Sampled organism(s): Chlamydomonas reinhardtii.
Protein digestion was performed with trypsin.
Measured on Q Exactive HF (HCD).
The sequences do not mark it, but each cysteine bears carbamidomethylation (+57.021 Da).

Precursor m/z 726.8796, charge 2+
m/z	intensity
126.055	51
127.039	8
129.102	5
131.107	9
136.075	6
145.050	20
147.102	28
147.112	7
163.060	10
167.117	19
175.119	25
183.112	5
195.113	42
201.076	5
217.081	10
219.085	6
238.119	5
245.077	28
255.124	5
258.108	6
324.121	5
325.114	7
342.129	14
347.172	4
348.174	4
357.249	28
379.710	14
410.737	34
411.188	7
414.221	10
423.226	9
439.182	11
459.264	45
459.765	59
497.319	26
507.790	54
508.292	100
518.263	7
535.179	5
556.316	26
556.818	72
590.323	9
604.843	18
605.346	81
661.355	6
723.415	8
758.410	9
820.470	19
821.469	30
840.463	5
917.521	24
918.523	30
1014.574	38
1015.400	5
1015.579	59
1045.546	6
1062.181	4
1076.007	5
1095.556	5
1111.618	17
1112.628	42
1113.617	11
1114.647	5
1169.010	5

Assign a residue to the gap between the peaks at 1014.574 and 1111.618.
Between the peaks lies a gap of 97.044, matching proline (P), for which the residue mass is 97.053.

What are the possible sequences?
DEPPPPPPEPPKR (99%)

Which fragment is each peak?
175.119 is y1, 217.081 is a2, 245.077 is b2, 324.121 is b3-H2O, 342.129 is b3, 410.737 is y7²⁺, 411.188 is a4, 439.182 is b4, 459.264 is y8²⁺, 497.319 is y4, 507.790 is y9²⁺, 518.263 is internal PPPPE, 556.316 is y10²⁺, 604.843 is y11²⁺, 723.415 is y6, 820.470 is y7, 917.521 is y8, 1014.574 is y9, 1111.618 is y10

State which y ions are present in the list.
y1, y4, y6, y7, y8, y9, y10 and y11.

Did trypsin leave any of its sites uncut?
Missed after K12; count 1.